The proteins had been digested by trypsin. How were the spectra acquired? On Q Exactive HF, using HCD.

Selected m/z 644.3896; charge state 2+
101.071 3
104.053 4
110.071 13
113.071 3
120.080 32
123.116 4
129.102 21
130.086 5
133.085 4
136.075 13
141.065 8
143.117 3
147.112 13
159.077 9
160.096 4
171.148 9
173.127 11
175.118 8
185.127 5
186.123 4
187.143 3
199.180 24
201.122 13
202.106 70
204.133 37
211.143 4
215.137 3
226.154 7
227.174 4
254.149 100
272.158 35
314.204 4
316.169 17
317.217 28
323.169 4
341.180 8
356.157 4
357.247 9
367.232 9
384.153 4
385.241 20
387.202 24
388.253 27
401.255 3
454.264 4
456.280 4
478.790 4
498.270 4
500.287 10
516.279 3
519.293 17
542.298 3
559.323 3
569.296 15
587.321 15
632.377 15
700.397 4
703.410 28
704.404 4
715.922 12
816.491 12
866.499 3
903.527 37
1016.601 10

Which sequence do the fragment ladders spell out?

For the precursor at m/z 644.3896 in charge state 2+, the neutral mass is 1286.765 Da.

y ladder from the C-terminus, baseline water + proton = 19.018:
y1 147.112: +128.094 = K
y2 204.133: +57.021 = G
y3 317.217: +113.084 = L/I
y4 388.253: +71.036 = A
y5 519.293: +131.040 = M
y6 632.377: +113.084 = L/I
y7 703.410: +71.033 = A
y8 816.491: +113.081 = L/I
y9 903.527: +87.036 = S
y10 1016.601: +113.074 = L/I
Between the last y ion and the whole peptide (MH+): 271.17 = a stretch that the mass alone does not identify

b series from the N-terminal end, starting value H+ (1.007):
b2 159.077: +158.070 = a gap that fits A + S, or G + T (order open)
b3 272.158: +113.081 = L/I
b4 385.241: +113.083 = L/I

These steps get as far as <158.070>LLSLALMALGK, leaving the gaps open. Any L could be I.

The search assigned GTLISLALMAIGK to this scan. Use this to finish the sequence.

Gap 158.070 -> GT (158.069)
The peptide's calculated mass is 1286.763 Da.

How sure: 0.99
Assigned peaks:
104.053  M immonium
129.102  y1-H2O
130.086  y1-NH3
141.065  b2-H2O
147.112  y1
159.077  b2
173.127  internal-IS-CO
185.127  internal-LA
186.123  y2-H2O
187.143  internal-TL-CO
199.180  internal-LI-CO
201.122  internal-IS
204.133  y2
215.137  internal-TL
227.174  internal-LI
254.149  b3-H2O
272.158  b3
314.204  internal-LIS
316.169  internal-ALM
317.217  y3
357.247  a4
367.232  b4-H2O
385.241  b4
387.202  internal-ALMA
388.253  y4
454.264  b5-H2O
519.293  y5
632.377  y6
703.410  y7
816.491  y8
903.527  y9
1016.601  y10